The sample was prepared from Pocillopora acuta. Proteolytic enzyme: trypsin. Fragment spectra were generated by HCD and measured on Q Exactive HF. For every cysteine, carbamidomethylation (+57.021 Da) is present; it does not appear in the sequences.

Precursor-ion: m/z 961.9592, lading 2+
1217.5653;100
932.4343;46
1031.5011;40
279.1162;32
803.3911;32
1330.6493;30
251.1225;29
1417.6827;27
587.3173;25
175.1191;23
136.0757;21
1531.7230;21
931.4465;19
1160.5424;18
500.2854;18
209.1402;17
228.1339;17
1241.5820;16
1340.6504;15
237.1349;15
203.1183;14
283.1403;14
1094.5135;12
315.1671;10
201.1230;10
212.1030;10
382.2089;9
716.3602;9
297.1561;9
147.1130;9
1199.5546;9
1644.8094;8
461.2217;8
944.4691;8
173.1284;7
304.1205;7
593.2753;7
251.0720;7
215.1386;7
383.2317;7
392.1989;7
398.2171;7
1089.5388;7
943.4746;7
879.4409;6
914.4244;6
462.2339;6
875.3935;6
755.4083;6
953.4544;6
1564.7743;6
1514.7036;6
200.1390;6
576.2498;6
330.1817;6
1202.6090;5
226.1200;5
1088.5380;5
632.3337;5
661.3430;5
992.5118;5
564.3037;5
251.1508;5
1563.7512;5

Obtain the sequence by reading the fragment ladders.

Converting the precursor at m/z 961.9592 (2+) to neutral mass gives 1921.904 Da.

y series read C-terminus first; origin at water plus a proton (19.018):
y1 175.1191: +156.1013 = R
y(n) 500.2854: +325.1663 = an unassigned stretch
y(n) 587.3173: +87.0319 = S
y(n) 716.3602: +129.0429 = E
y(n) 803.3911: +87.0309 = S
y(n) 932.4343: +129.0432 = E
y(n) 1031.5011: +99.0668 = V
y(n) 1160.5424: +129.0413 = E
y(n) 1217.5653: +57.0229 = G
y(n) 1330.6493: +113.0840 = L/I
y(n) 1417.6827: +87.0334 = S
y(n) 1531.7230: +114.0403 = N
y(n) 1644.8094: +113.0864 = L/I
Step from the last y ion to MH+: 278.10 = possibly D + Y, or F + M

b series, read from the N-terminus, starting from a proton (1.007):
b2 279.1162: +278.1089 = possibly D + Y, or F + M
b3 392.1989: +113.0827 = L/I
b5 593.2753: +201.0764 = possibly N + S

What the steps support is <gap 278.1089>LNSLGEVESES<gap 325.1663>R; they leave the rest open. Any L could be I.

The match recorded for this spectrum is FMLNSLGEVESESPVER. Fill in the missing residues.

Gap 278.1089 -> FM (278.109)
Gap 325.1663 -> PVE (325.164)
Whole peptide: calculated 1921.909 Da, measured 1921.904.

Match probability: 0.99
Fragment assignments:
internal SL-28 173.13
y1 175.12
internal LN-28 200.14
internal SL 201.12
internal LN 228.13
a2 251.12
b2 279.12
internal LNS-18 297.16
internal LNS 315.17
b3 392.20
y4 500.29
b5-17 576.25
y5 587.32
b5 593.28
y6 716.36
y7 803.39
b8-17 875.39
y8-18 914.42
y8 932.43
precursor-17(2+) 953.45
y9 1031.50
y10 1160.54
y11-18 1199.55
y11 1217.57
y12 1330.65
y13 1417.68
y14-17 1514.70
y14 1531.72
y15 1644.81